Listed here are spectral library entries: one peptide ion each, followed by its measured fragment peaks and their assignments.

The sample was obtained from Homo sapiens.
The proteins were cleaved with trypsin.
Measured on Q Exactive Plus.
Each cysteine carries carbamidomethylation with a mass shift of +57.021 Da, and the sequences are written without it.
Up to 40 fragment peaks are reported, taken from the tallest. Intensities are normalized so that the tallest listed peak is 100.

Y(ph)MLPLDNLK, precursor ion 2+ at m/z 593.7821
120.080 4
136.073 18 imm. Y
147.112 4 y1
152.056 6
175.118 2
183.148 6 internal-LP-CO
201.123 15
211.143 4 internal-LP
216.041 70 a1
217.133 6
230.076 4 internal-DN
239.097 3
245.127 4
260.196 2 y2
285.009 6
299.078 86
310.046 2
319.170 3
326.168 8 internal-PLD
327.073 2
328.163 4
343.159 3 internal-LDN
346.174 3
347.081 35 a2
350.203 14 y6++
355.068 10
357.210 3 y3-NH3
358.049 5
374.238 10 y3
375.076 26 b2
386.180 3
423.185 3
440.212 14 internal-PLDN
489.265 11 y4
525.300 12
536.271 5
553.297 13 internal-PLDNL
602.350 7 y5
699.400 100 y6
812.484 21 y7
Match confidence: 99%

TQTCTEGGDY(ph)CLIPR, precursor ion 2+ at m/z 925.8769
120.081 2
129.102 6
136.062 11
147.112 2
152.056 13
155.082 2
171.076 2
175.119 14 y1
185.092 2
195.076 9
203.103 2
213.086 6 b2-NH3
230.113 29 b2
234.090 2 internal-TC-CO
252.098 2
255.145 2 y2-NH3
262.085 8 internal-TC
272.171 66 y2
296.124 2
303.213 6
312.049 2
313.149 5 b3-H2O
331.160 9 b3
385.254 7 y3
417.222 6
515.292 5
541.311 12
648.860 4
654.330 6
753.405 16
769.910 11
778.918 100
787.924 30
827.909 27
901.395 18 y6
1073.441 20 y8
1130.465 55 y9
1241.492 19 y10-H2O
1360.550 23 y11
1503.568 5 y12-NH3
Match confidence: 99%

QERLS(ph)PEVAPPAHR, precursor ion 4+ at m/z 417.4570
120.078 7
141.102 6
175.119 27 y1
227.102 5 internal-PE
240.632 21
257.178 8
276.149 7
289.163 61 y5++
312.177 12 y2
315.671 7
324.677 65
339.214 5
340.509 7
342.513 11
346.512 41
351.856 7
352.518 5
369.223 7
383.214 23 y3
388.706 7
389.199 8
397.176 8
402.701 20
411.705 10 b7-H3PO4++
429.728 12 y8-H2O++
437.694 9
438.242 6
451.691 17 b7-H2O++
452.240 12
461.242 8 b8-H3PO4++
463.240 8 y4-NH3
480.267 100 y4
483.263 8
501.226 7 b8-H2O++
577.319 39 y5
579.287 29
596.313 8 b5-H3PO4
648.359 7 y6
805.379 20
903.349 9
Match confidence: 99%